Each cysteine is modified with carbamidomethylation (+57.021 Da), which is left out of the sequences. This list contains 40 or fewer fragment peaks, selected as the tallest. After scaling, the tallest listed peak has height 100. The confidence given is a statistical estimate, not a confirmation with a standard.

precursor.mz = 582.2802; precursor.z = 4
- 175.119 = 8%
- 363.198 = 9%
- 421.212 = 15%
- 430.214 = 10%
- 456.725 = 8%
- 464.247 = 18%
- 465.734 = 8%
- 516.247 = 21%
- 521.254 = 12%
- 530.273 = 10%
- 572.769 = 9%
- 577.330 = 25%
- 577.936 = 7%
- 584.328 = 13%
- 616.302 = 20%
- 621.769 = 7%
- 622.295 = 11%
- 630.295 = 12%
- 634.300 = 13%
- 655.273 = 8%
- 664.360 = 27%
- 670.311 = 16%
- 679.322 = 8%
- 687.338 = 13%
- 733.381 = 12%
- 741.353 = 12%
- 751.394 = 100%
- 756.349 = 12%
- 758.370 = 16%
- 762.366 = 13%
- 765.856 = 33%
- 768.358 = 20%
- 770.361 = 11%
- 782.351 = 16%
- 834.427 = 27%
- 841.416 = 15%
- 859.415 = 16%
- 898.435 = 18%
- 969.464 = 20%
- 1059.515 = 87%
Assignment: RKTDDAATAEPSNAM[+15.9949]SSLTSTR
Conf.: firm, 99%
Modifications: oxidation on M15; Chemical formula: C91H156N30O39S; Calculated mass: 2325.0867 Da; Explained intensity: 74%; Backbone bonds with an ion: 15 of 21; Neutral mass: 2325.092 Da
Matched peaks: 175.12 y1 | 363.20 y3 | 421.21 b8-H2O^2+ | 430.21 b8^2+ | 456.73 b9-H2O^2+ | 464.25 y4 | 465.73 b9^2+ | 521.25 b10-H2O^2+ | 577.33 y5 | 616.30 b5 | 622.30 b12^2+ | 634.30 y12^2+ | 664.36 y6 | 670.31 b6-NH3 | 679.32 b13^2+ | 687.34 b6 | 733.38 y7-H2O | 741.35 b7-NH3 | 751.39 y7 | 758.37 b7 | 834.43 y8-CH4SO | 841.42 b8-H2O | 859.42 b8 | 898.44 y8 | 969.46 y9 | 1059.52 b10

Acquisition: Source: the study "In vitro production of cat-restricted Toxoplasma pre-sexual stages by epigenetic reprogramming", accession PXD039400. Species in the dataset: Homo sapiens and Toxoplasma gondii RH. Sample conditions: strain: RH AP2XII-1 mAID / AP2XI-2 mAID; material: infected human foreskin fibroblast cells; genotype: AP2XII-1 and AP2XI-2 conditional double knockdown (auxin-inducible degron); treatment: indole-3-acetic acid (AP2 depletion); time: 48 h; medium: DMEM with 10% fetal bovine serum. The proteins were cleaved with trypsin. Spectra from Q Exactive HF.